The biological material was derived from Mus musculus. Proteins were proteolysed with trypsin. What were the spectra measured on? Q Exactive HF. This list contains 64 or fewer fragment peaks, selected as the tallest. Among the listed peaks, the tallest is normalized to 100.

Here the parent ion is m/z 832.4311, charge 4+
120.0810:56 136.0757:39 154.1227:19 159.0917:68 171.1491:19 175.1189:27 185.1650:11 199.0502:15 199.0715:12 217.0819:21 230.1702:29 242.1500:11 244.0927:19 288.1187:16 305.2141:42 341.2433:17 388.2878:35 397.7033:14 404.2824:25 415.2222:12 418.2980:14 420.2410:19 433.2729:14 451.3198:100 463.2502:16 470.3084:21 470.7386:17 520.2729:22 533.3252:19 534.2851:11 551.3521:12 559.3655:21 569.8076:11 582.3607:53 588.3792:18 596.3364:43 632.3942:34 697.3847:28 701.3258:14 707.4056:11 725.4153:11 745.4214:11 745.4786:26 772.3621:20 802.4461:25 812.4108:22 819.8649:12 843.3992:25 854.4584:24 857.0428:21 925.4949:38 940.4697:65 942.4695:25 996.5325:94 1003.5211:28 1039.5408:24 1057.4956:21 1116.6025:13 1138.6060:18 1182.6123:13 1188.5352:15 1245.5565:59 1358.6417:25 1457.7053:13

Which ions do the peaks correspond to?
451.3198: y1+, 996.5325: b7+, 159.0917: immonium W, 120.0810: immonium F, 582.3607: y2+, 305.2141: intact tag, 136.0757: immonium Y, 925.4949: b6+, 1003.5211: y7+, 404.2824: b1+, 802.4461: y4+, 854.4584: b5+, 288.1187: internal-SEA, 1116.6025: y8+, 1182.6123: b8+, 551.3521: b2+, 725.4153: b4+, 745.4214: y3+, 707.4056: b4-H2O+

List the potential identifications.
[+304.2071]-VFSSEAAWQC[+57.0215]VSEALQILGGSGYMK[+304.2071], 99%
Probable second peptide in the scan: [+304.2071]-AGYTDQVVIGMDVAASEFYR (3+, m/z 832.75): 175.1189: y1+, 433.2729: b2+, 596.3364: b3+, 697.3847: b4+, 701.3258: y5+, 772.3621: y6+, 812.4108: b5+, 843.3992: y7+, 940.4697: b6+, 942.4695: y8+, 1039.5408: b7+, 1057.4956: y9+, 1138.6060: b8+, 1188.5352: y10+, 1245.5565: y11+, 1358.6417: y12+, 1457.7053: y13+